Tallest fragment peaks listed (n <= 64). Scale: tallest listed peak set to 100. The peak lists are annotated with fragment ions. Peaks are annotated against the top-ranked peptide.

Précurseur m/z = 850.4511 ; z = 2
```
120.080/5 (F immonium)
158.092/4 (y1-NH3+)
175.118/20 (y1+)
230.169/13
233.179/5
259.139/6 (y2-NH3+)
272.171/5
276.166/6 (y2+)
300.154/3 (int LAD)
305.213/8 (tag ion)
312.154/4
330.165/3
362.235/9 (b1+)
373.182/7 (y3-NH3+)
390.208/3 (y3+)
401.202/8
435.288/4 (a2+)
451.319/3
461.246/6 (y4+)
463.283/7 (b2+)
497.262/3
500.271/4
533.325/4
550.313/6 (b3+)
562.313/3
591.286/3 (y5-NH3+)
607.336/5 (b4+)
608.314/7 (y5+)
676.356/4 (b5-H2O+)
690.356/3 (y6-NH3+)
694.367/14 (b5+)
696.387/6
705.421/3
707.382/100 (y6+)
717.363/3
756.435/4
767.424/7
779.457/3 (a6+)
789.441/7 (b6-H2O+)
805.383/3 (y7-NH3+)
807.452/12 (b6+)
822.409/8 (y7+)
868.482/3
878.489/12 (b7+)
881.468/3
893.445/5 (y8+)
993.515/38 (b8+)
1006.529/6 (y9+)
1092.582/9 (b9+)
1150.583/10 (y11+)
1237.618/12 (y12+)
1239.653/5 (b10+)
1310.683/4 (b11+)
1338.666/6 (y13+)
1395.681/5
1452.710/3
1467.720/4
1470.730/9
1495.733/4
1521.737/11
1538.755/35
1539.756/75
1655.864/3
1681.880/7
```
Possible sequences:
#1 [+304.2071]-GTSGSLADVFANTR	99%
PTMs: a TMTpro tag on the N-terminus | Error: +0.9 ppm | Share of listed intensity explained: 60% | Backbone bonds with an ion: 13 of 13 | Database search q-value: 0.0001 | Protein's organism: Mus musculus

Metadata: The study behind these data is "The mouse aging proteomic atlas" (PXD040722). Species sampled: Mus musculus. The proteins were cleaved with trypsin. The measurements were made on Orbitrap Fusion Lumos.